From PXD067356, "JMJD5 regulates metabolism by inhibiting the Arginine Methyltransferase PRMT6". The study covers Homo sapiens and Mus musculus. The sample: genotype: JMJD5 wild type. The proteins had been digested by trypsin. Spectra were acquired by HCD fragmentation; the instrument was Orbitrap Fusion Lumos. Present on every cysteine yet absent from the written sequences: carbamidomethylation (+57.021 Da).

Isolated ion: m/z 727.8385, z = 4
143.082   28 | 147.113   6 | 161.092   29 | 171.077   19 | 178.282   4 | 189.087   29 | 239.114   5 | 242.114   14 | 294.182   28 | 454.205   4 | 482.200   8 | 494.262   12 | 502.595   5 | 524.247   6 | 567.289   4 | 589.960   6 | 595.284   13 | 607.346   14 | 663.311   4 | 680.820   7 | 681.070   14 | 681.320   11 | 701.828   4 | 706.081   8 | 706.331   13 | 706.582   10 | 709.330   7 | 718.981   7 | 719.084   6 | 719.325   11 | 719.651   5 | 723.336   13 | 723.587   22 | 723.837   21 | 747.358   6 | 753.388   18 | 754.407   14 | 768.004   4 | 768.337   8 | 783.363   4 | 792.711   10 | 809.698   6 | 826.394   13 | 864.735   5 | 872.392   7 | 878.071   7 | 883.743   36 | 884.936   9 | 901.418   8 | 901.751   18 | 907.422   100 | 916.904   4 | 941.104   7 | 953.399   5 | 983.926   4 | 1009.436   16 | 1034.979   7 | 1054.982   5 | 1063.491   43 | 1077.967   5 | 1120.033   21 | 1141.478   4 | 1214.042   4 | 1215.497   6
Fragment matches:
147.113 → y1 +K
294.182 → y2 +F
494.262 → y4 +AE
607.346 → y5 +I
754.407 → y6 +F
753.388 → y12^2
502.595 → y12^3
589.960 → y14^3 +FD
1034.979 → y17^2 +GED
1063.491 → y18^2 +G
709.330 → y18^3
1120.033 → y19^2 +L
792.711 → y20^3 +H
826.394 → y21^3 +T
864.735 → y22^3 +D
883.743 → y23^3 +G
907.422 → y24^3 +A
680.820 → y24^4
941.104 → y25^3 +T
706.081 → y25^4
189.087 → b2 +ST
783.363 → b8
1141.478 → b12
1009.436 → b19^2
1077.967 → b20^2 +H
718.981 → b20^3
768.004 → b21^3 +F
872.392 → b24^3 +IAE
1054.982 → y18-NH3^2
171.077 → b2-H2O
242.114 → b3-H2O
161.092 → a2
723.336 → prec-H2O^4
723.587 → prec-NH3^4
239.114 → int(TH)
681.070 → y24^4 iso1
681.320 → y24^4 iso2
706.331 → y25^4 iso1
706.582 → y25^4 iso2
723.837 → prec-NH3^4 iso1
768.337 → b21^3 iso1
Proposed peptide: STAGDTHLGGEDFDNRMVNHFIAEFK
Confidence: 99%
Alternatives: none
Formula: C126H186N36O42S; Theoretical neutral mass: 2907.3246 Da; Precursor mass error: +0.1 ppm; Share of listed intensity explained: 78%; Backbone bonds with an ion: 17 of 25; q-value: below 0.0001